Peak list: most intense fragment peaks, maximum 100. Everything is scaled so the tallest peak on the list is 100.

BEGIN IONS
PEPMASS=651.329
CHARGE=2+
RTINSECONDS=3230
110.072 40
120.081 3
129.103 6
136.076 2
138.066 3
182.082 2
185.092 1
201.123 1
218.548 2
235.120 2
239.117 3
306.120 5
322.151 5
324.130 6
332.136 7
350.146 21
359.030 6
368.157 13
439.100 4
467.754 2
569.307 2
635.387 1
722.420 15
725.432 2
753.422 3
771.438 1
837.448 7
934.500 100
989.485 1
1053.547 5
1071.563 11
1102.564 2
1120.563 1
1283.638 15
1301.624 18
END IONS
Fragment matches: 182.082 y1, 635.387 y5, 722.420 y6, 837.448 y7, 934.500 y8, 467.754 y8++, 1071.563 y9, 368.157 b3, 1053.547 y9-H2O, 350.146 b3-H2O, 989.485 b9-H2O, 1102.564 b10-H2O, 201.123 SL internal, 235.120 HP internal, 569.307 PDSLR internal, 110.072 immonium H, 136.076 immonium Y
Rank 1: ETHPDSLRAIY, 99%
PTMs: none; Elemental formula: C57H88N16O19; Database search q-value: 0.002; Protein match: Nucleoside diphosphate kinase homolog 5 (NME5, P56597); Protein positions: 107-117; Taxon: Homo sapiens; Neutral mass: 1300.643 Da; Order not fixed by the main ion series: E1-T2, L7-I10

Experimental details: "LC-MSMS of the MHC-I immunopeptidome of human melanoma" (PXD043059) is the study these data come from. This one is from Homo sapiens. Which protease was used? None; the peptides were measured undigested. For these measurements the instrument was orbitrap.